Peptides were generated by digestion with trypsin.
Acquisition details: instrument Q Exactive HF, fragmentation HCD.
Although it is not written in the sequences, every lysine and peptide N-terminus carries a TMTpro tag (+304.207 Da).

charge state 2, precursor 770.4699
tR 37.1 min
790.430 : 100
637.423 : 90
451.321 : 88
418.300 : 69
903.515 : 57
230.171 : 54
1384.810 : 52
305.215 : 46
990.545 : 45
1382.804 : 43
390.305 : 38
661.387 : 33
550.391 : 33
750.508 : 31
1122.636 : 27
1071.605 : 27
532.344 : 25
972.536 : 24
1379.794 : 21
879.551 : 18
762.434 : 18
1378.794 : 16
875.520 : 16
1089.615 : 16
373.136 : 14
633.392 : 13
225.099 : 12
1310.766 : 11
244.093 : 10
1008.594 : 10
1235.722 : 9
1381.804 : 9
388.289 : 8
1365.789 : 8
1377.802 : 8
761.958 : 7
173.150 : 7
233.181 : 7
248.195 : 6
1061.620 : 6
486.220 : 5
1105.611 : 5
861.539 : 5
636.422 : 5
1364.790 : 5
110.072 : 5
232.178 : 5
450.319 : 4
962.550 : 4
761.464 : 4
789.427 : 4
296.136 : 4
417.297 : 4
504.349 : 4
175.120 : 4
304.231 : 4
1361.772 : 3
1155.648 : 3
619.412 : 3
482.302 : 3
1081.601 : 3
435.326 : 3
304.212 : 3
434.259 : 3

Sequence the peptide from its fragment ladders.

From precursor m/z 770.4699 and charge 2+, the neutral mass comes to 1538.925 Da.

In the y series, reading runs from the C-terminus and begins at water plus a proton (19.018):
y1 451.321: +432.303 = K(+304.21)
y2 550.391: +99.070 = V
y3 637.423: +87.032 = S
y4 750.508: +113.085 = L/I
y5 879.551: +129.043 = E
y6 1008.594: +129.043 = E
y7 1122.636: +114.042 = N
Spacing between the final y ion and MH+: 417.30 = L/I with the terminal +304.21

From the N-terminus, the b series, with one proton (1.007) as its origin:
b1 418.300: +417.293 = L/I with the terminal +304.21
b2 532.344: +114.044 = N
b3 661.387: +129.043 = E
b4 790.430: +129.043 = E
b5 903.515: +113.085 = L/I
b6 990.545: +87.030 = S
b7 1089.615: +99.070 = V
Spacing between the final b ion and MH+ minus water: 432.31 = K(+304.21)

The peptide matched here is INEEISVK; its mass is calculated as 1538.917 Da. Telling L from I takes more than these masses.

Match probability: 0.99
Fragment annotation:
m/z 451.321: y1
m/z 550.391: y2
m/z 637.423: y3
m/z 750.508: y4
m/z 879.551: y5
m/z 1008.594: y6
m/z 1122.636: y7
m/z 418.300: b1
m/z 532.344: b2
m/z 661.387: b3
m/z 790.430: b4
m/z 903.515: b5
m/z 990.545: b6
m/z 1089.615: b7
m/z 619.412: y3-18
m/z 861.539: y5-18
m/z 1105.611: y7-17
m/z 972.536: b6-18
m/z 1071.605: b7-18
m/z 390.305: a1
m/z 504.349: a2
m/z 633.392: a3
m/z 762.434: a4
m/z 875.520: a5
m/z 962.550: a6
m/z 1061.620: a7
m/z 761.464: parent-18^2+
m/z 761.958: parent-17^2+
m/z 244.093: internal NE
m/z 373.136: internal NEE
m/z 486.220: internal NEEI
m/z 305.215: whole tag